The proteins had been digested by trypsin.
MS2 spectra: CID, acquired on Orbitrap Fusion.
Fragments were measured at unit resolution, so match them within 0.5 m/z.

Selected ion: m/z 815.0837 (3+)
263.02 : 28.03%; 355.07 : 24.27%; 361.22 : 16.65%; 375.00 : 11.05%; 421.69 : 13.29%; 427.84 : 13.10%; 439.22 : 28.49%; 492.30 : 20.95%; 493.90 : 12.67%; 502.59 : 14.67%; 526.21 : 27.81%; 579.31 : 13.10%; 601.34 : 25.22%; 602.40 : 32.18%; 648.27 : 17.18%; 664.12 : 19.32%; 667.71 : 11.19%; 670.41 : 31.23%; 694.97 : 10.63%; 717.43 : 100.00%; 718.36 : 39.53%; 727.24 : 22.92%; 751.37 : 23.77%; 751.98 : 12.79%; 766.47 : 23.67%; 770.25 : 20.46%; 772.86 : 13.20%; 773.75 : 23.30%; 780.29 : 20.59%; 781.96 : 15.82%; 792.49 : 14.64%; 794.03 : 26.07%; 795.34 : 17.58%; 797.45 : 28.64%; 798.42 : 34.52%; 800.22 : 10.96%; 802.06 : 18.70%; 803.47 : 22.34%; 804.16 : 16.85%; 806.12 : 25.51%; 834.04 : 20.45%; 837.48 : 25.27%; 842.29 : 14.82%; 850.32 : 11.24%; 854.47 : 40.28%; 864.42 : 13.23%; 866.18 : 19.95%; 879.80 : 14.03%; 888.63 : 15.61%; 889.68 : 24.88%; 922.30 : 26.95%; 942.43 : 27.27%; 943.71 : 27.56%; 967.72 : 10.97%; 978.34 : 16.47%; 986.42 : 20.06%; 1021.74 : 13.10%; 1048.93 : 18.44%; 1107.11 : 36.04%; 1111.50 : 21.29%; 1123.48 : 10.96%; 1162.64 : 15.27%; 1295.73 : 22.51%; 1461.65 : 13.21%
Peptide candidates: {"RVETDLVEYGAVEQHPKMEGR": 0.90}
Elemental formula: C104H167N31O35S | Bonds covered: 9 of 20 | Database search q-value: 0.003 | Neutral mass: 2442.229 Da
What each peak is: 361.22 (y3), 492.30 (y4), 601.34 (b5), 602.40 (y5-H2O), 717.43 (y6), 718.36 (y6+i), 751.37 (y13²⁺), 795.34 (b14²⁺ or b7-H2O), 837.48 (y7-NH3), 854.47 (y7), 864.42 (b15²⁺), 922.30 (y16²⁺), 942.43 (b8), 967.72 (b17-H2O²⁺), 1111.50 (y9), 1162.64 (b10), 1461.65 (b13)